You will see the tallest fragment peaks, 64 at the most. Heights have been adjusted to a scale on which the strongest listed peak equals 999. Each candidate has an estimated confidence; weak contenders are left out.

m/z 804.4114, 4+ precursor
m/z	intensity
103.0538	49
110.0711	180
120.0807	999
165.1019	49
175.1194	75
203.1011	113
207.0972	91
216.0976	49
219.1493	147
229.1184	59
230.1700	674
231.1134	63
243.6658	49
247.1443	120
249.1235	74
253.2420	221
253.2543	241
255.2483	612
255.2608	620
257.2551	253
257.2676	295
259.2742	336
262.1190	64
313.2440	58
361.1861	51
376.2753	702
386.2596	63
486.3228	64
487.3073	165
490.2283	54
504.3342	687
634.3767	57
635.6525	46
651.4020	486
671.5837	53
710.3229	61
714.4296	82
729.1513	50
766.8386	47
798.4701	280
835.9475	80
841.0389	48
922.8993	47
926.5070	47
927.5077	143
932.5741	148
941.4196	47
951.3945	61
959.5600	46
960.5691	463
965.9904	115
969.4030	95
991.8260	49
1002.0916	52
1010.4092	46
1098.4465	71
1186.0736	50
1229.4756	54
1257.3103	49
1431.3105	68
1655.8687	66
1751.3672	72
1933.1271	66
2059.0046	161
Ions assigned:
  110.07 immonium H
  120.08 immonium F
  216.10 int QS
  219.15 a2
  229.12 int VE
  230.17 intact tag
  247.14 b2
  262.12 int FN
  361.19 b3
  376.28 y1
  486.32 y2-H2O
  487.31 y2-NH3
  490.23 b4
  504.33 y2
  634.38 y3-NH3
  651.40 y3
  710.32 int PFHEAQ
  714.43 int NELK(+229.16)
  798.47 y4
  927.51 y5
  932.57 a6
  960.57 b6
Rank 1: VFNELK(+229.16)PFHEAQSGDEMVEFFQK(+229.16) - fairly confident, 90%
Modifications: a TMT 6/10/11-plex tag on K6 and a TMT 6/10/11-plex tag on K23 | Formula: C142[13C]8H222N32[15N]2O42S | Monoisotopic mass: 3213.6211 Da | Precursor mass error: -1.4 ppm | Matched intensity: 54% | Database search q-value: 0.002 | From protein: Uncharacterized protein (MGAL_10B083541, A0A8B6H0J3) | Taxon: Mytilus galloprovincialis | Order not fixed by the main ion series: V1-F2, L5-K6, P7-V18

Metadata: Sample origin: Mytilus galloprovincialis. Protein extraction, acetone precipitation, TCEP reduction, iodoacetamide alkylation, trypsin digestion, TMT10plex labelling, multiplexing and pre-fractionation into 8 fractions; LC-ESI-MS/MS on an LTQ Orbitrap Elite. Recorded for this sample: material: oocytes; multiplexed conditions: seawater control, DMSO 1.5 M, ethylene glycol 1.5 M, each cryoprotectant with flash freezing or monitored slow freezing; fraction: 5. Protease used: trypsin. For these measurements the instrument was LTQ Orbitrap Elite.